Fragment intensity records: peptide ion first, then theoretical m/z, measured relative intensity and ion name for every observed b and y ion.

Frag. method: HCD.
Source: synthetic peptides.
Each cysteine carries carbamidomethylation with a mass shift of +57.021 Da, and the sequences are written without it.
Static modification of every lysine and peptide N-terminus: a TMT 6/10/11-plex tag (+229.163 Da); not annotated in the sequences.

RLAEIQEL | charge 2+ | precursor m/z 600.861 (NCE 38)
mz 132.102 intensity 190 [y1+]
mz 261.145 intensity 20 [y2+]
mz 350.221 intensity 810 [b4++]
mz 386.271 intensity 90 [b1+]
mz 389.203 intensity 30 [y3+]
mz 406.763 intensity 190 [b5++]
mz 470.793 intensity 1000 [b6++]
mz 499.355 intensity 30 [b2+]
mz 535.314 intensity 510 [b7++]
mz 570.393 intensity 50 [b3+]
mz 699.435 intensity 510 [b4+]
mz 812.519 intensity 230 [b5+]
mz 940.578 intensity 150 [b6+]
mz 1069.620 intensity 40 [b7+]

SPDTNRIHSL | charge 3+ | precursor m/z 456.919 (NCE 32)
mz 110.071 intensity 530 [H immonium]
mz 132.102 intensity 180 [y1+]
mz 219.134 intensity 480 [y2+]
mz 317.202 intensity 210 [b1+]
mz 356.193 intensity 90 [y3+]
mz 370.214 intensity 10 [y6++]
mz 420.738 intensity 160 [y7++]
mz 450.740 intensity 950 [b6++]
mz 507.283 intensity 810 [b7++]
mz 526.778 intensity 50 [y9++]
mz 529.282 intensity 610 [b3+]
mz 575.812 intensity 1000 [b8++]
mz 619.328 intensity 180 [b9++]
mz 625.378 intensity 20 [y5+]
mz 630.330 intensity 30 [b4+]
mz 739.421 intensity 40 [y6+]
mz 744.373 intensity 20 [b5+]
mz 840.469 intensity 20 [y7+]

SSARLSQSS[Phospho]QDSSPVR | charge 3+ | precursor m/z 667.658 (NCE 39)
mz 175.119 intensity 1000 [y1+]
mz 316.190 intensity 150 [b4++]
mz 317.202 intensity 70 [b1+]
mz 371.240 intensity 140 [y3+]
mz 404.234 intensity 80 [b2+]
mz 416.248 intensity 70 [b6++]
mz 458.272 intensity 130 [y4+]
mz 475.271 intensity 120 [b3+]
mz 480.277 intensity 120 [b7++]
mz 523.793 intensity 60 [b8++]
mz 545.304 intensity 750 [y5+]
mz 660.331 intensity 140 [y6+]
mz 788.390 intensity 90 [y7+]

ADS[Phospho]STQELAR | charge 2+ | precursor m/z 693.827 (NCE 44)
mz 175.119 intensity 1000 [y1+]
mz 246.156 intensity 180 [y2+]
mz 301.207 intensity 270 [b1+]
mz 359.240 intensity 360 [y3+]
mz 416.234 intensity 590 [b2+]
mz 488.283 intensity 80 [y4+]
mz 616.341 intensity 70 [y5+]
mz 717.389 intensity 60 [y6+]
mz 804.421 intensity 130 [y7+]
mz 1028.413 intensity 30 [b7+]

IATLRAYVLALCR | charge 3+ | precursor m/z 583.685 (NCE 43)
mz 175.119 intensity 1000 [y1+]
mz 335.150 intensity 110 [y2+]
mz 343.254 intensity 330 [b1+]
mz 392.766 intensity 360 [b5++]
mz 414.291 intensity 360 [b2+]
mz 428.284 intensity 60 [b6++]
mz 448.234 intensity 170 [y3+]
mz 509.816 intensity 200 [b7++]
mz 515.339 intensity 590 [b3+]
mz 519.271 intensity 470 [y4+]
mz 559.350 intensity 540 [b8++]
mz 561.316 intensity 20 [y9++]
mz 615.892 intensity 700 [b9++]
mz 617.858 intensity 50 [y10++]
mz 628.423 intensity 190 [b4+]
mz 632.355 intensity 670 [y5+]
mz 651.411 intensity 810 [b10++]
mz 703.900 intensity 230 [y12++]
mz 707.953 intensity 140 [b11++]
mz 731.423 intensity 360 [y6+]
mz 787.968 intensity 110 [b12++]
mz 894.487 intensity 260 [y7+]
mz 965.524 intensity 360 [y8+]
mz 1117.693 intensity 50 [b8+]
mz 1230.777 intensity 40 [b9+]
mz 1301.814 intensity 40 [b10+]

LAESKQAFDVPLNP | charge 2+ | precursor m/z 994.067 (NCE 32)
mz 230.114 intensity 80 [y2+]
mz 343.198 intensity 20 [y3+]
mz 343.254 intensity 40 [b1+]
mz 414.291 intensity 20 [b2+]
mz 440.250 intensity 170 [y4+]
mz 539.319 intensity 20 [y5+]
mz 543.334 intensity 30 [b3+]
mz 593.863 intensity 50 [b7++]
mz 667.398 intensity 50 [b8++]
mz 724.911 intensity 1000 [b9++]
mz 774.445 intensity 790 [b10++]
mz 822.972 intensity 160 [b11++]
mz 879.514 intensity 260 [b12++]
mz 936.535 intensity 380 [b13++]
mz 987.624 intensity 10 [b5+]
mz 1115.682 intensity 20 [b6+]
mz 1186.720 intensity 20 [b7+]
mz 1333.788 intensity 10 [b8+]
mz 1448.815 intensity 120 [b9+]
mz 1547.883 intensity 80 [b10+]

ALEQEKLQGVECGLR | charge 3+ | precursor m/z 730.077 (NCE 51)
mz 175.119 intensity 710 [y1+]
mz 288.203 intensity 50 [y2+]
mz 301.207 intensity 1000 [b1+]
mz 345.224 intensity 120 [y3+]
mz 414.291 intensity 400 [b2+]
mz 505.255 intensity 230 [y4+]
mz 543.334 intensity 410 [b3+]
mz 579.350 intensity 130 [b6++]
mz 634.298 intensity 40 [y5+]
mz 635.892 intensity 40 [b7++]
mz 671.393 intensity 180 [b4+]
mz 699.922 intensity 30 [b8++]
mz 728.432 intensity 50 [b9++]
mz 733.366 intensity 20 [y6+]
mz 790.388 intensity 80 [y7+]
mz 800.435 intensity 150 [b5+]
mz 918.446 intensity 30 [y8+]
mz 1031.530 intensity 30 [y9+]

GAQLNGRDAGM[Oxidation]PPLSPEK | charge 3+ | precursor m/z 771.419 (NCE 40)
mz 287.192 intensity 140 [b1+]
mz 301.689 intensity 70 [y3++]
mz 345.205 intensity 20 [y4++]
mz 358.229 intensity 130 [b2+]
mz 376.276 intensity 550 [y1+]
mz 450.274 intensity 80 [y6++]
mz 463.772 intensity 70 [b7++]
mz 486.287 intensity 250 [b3+]
mz 498.800 intensity 280 [y7++]
mz 505.318 intensity 100 [y2+]
mz 521.286 intensity 220 [b8++]
mz 556.804 intensity 30 [b9++]
mz 585.315 intensity 210 [b10++]
mz 599.371 intensity 170 [b4+]
mz 602.371 intensity 1000 [y3+]
mz 658.833 intensity 80 [b11++]
mz 689.403 intensity 550 [y4+]
mz 707.359 intensity 40 [b12++]
mz 713.414 intensity 150 [b5+]
mz 770.436 intensity 80 [b6+]
mz 771.911 intensity 190 [y12++]
mz 802.487 intensity 120 [y5+]
mz 899.540 intensity 280 [y6+]
mz 996.593 intensity 370 [y7+]
mz 1013.533 intensity 30 [y17++]
mz 1041.564 intensity 80 [b8+]
mz 1169.622 intensity 80 [b10+]
mz 1936.975 intensity 20 [b17+]